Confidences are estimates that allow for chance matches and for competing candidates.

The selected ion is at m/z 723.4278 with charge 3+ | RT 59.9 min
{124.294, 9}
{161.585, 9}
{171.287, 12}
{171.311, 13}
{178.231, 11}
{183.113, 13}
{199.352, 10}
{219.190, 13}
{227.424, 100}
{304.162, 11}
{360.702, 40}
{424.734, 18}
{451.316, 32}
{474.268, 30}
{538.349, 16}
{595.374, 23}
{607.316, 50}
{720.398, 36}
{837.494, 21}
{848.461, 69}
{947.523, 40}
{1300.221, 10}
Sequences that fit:
1) (itraq8)-AC(cam)ALQVLSAILEGSK(itraq8): 90%
Calculated monoisotopic mass: 2167.2496 Da | Intensity explained: 49% | Backbone bonds with an ion: 8 of 14 | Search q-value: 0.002 | Residues whose order the peaks leave open: A1-A3, L7-I10, L11-E12
Annotated peaks: 451.32 y1+; 538.35 y2+; 595.37 y3+; 607.32 b3+; 720.40 b4+; 837.49 y5+; 848.46 b5+; 947.52 b6+

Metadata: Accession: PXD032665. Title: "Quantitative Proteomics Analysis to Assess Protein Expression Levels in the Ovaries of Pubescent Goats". Taxonomy: Capra hircus. Recorded for this sample: strain: Anhui white goat; material: ovary; itraq mix: prepubertal and pubertal ovaries. The digesting enzyme was trypsin. Recorded on Q Exactive HF.